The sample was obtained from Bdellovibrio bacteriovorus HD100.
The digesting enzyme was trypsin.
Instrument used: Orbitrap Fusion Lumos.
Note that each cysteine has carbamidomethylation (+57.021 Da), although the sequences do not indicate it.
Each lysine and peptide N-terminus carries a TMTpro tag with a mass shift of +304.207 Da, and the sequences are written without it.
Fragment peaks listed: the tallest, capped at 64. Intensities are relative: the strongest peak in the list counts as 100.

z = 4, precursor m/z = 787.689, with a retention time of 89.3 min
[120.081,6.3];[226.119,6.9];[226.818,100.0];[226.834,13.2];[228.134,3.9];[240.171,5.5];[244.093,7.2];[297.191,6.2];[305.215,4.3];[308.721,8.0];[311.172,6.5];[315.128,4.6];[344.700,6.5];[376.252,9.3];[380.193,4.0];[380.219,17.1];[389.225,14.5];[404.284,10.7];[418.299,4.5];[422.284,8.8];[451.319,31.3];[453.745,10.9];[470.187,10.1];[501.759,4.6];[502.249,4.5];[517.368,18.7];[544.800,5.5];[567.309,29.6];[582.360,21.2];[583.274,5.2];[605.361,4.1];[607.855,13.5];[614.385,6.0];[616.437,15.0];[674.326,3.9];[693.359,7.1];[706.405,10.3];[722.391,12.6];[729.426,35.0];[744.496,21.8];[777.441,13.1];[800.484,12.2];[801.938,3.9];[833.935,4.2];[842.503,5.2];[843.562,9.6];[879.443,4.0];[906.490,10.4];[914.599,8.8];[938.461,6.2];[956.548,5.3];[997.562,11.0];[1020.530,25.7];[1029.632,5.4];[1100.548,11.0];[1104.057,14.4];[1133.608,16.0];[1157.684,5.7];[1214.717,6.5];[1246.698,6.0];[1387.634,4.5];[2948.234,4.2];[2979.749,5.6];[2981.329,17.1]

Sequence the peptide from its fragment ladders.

Precursor neutral mass is 3146.727 Da (m/z 787.689, charge state 4+).

y-ion ladder, read starting at the C-terminus, from H2O plus a proton (19.018):
y1 451.319: +432.301 = K(+304.21)
y2 582.360: +131.041 = M
y3 729.426: +147.066 = F
y4 842.503: +113.077 = L/I
y5 956.548: +114.045 = N
Remaining mass between the last y ion and MH+: 2191.19 = an open gap

b ladder from the N-terminus, baseline proton = 1.007:
b1 404.284: +403.277 = V with the terminal +304.21
b2 517.368: +113.084 = L/I
b3 616.437: +99.069 = V
b4 744.496: +128.059 = Q
b5 843.562: +99.066 = V
b6 914.599: +71.037 = A
b7 1029.632: +115.033 = D
b8 1157.684: +128.052 = Q
b9 1214.717: +57.033 = G

From b 1214.717, y 956.548 and the neutral mass: 977.48 = an open gap

Partial sequence: VLVQVADQG{977.48}NLFMK. Any L could be I.

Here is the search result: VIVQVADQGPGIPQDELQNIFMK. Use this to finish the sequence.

977.48: PGIPQDELQ, 977.482 by calculation
The peptide's calculated mass is 3146.730 Da.

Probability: 99%
Identified fragments:
- y1, 451.319
- y2, 582.360
- y3, 729.426
- y4, 842.503
- y5, 956.548
- y11^2+, 833.935
- b1, 404.284
- b2, 517.368
- b3, 616.437
- b4, 744.496
- b5, 843.562
- b6, 914.599
- b7, 1029.632
- b8, 1157.684
- b9, 1214.717
- internal ADQ, 315.128
- internal PQDE, 470.187
- internal PQDEL, 583.274
- F immonium, 120.081
- cleaved tag, 305.215